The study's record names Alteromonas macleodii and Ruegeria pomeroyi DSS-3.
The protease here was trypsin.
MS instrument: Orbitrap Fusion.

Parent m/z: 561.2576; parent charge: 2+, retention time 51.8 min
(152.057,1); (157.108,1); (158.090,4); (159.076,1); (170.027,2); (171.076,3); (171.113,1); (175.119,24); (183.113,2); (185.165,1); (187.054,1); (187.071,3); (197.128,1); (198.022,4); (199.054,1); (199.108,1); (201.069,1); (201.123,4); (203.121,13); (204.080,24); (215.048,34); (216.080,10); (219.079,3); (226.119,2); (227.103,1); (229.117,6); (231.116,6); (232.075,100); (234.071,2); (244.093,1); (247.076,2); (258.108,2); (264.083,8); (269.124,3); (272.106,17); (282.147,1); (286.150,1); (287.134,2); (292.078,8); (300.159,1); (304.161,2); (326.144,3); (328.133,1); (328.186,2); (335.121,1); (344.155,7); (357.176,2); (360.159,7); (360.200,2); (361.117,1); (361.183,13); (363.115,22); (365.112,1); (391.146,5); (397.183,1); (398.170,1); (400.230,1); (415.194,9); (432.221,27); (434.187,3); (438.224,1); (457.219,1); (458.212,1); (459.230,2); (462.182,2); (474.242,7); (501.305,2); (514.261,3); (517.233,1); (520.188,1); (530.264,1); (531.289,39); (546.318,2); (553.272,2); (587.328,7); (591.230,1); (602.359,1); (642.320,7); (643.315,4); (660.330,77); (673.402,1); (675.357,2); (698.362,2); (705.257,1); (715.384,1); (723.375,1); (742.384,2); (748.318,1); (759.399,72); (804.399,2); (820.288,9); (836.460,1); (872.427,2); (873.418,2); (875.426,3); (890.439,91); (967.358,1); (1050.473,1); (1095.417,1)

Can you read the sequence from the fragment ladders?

The precursor m/z of 561.2576 at charge 2+ translates to a neutral mass of 1120.501 Da.

y-ion series, C-terminus onward, starting at 19.018 (water plus a proton):
y1 175.119: +156.101 = R
y2 304.161: +129.042 = E
y3 361.183: +57.022 = G
y4 432.221: +71.038 = A
y5 531.289: +99.068 = V
y6 660.330: +129.041 = E
y7 759.399: +99.069 = V
y8 890.439: +131.040 = M
y9 1050.473: +160.034 = C(+57.02)
Step from the final y ion to the whole peptide (MH+): 71.03 = A

b ladder, read from the N-terminal end, beginning with a proton (1.007):
b2 232.075: +231.068 = a gap that may be A + C(+57.02) (this step gives no order)
b3 363.115: +131.040 = M
b4 462.182: +99.067 = V
b5 591.230: +129.048 = E

The peptide AC[Carbamidomethyl]MVEVAGER is the match, with a theoretical mass of 1120.501 Da.

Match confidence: almost certain
Fragment assignments:
  232.075 b2
  890.439 y8
  660.330 y6
  759.399 y7
  531.289 y5
  432.221 y4
  204.080 a2
  175.119 y1
  363.115 b3
  203.121 internal MV-CO
  361.183 y3
  415.194 y4-NH3
  292.078 internal C[Carbamidomethyl]M
  264.083 internal C[Carbamidomethyl]M-CO
  642.320 y6-H2O
  360.159 internal MVE
  344.155 y3-NH3
  231.116 internal MV
  229.117 internal VE
  391.146 internal C[Carbamidomethyl]MV
  201.123 internal VE-CO
  158.090 y1-NH3
  514.261 y5-NH3
  187.071 internal GE
  434.187 a4
  287.134 y2-NH3
  328.186 internal VEV
  459.230 internal MVEV
  258.108 internal AGE
  462.182 b4
  357.176 internal EVAG
  873.418 y8-NH3
  872.427 y8-H2O
  304.161 y2
  520.188 internal C[Carbamidomethyl]MVE
  157.108 y1-H2O
  1050.473 y9
  335.121 a3
  286.150 y2-H2O
  159.076 internal GE-CO
  591.230 b5
  171.113 internal VA